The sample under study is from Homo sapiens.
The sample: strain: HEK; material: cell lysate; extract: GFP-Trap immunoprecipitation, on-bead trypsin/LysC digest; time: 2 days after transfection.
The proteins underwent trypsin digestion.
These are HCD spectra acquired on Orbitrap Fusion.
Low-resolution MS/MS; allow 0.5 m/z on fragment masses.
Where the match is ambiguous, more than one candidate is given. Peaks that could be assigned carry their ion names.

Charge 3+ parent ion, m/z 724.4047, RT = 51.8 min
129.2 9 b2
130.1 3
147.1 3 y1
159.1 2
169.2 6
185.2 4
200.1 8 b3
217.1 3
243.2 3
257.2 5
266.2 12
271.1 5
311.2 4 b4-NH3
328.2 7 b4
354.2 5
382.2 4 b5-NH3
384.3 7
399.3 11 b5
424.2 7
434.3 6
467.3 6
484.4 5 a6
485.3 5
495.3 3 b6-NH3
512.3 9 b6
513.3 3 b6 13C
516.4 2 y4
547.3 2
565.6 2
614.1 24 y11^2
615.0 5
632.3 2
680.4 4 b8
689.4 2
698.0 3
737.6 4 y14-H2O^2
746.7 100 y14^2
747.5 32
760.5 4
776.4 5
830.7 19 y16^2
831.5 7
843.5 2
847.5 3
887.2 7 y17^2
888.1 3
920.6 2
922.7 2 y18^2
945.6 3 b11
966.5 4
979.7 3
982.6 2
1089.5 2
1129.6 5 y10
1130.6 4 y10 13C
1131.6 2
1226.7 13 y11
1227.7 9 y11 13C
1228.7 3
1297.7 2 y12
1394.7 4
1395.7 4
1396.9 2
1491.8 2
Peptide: AGAQALPAPPAPPGSQPFLQKK - very strong
Calculated monoisotopic mass: 2170.1899 Da | Species: Homo sapiens | Order not shown by the fragments: A1-G2, P7-A8, P13-F18, L19-K21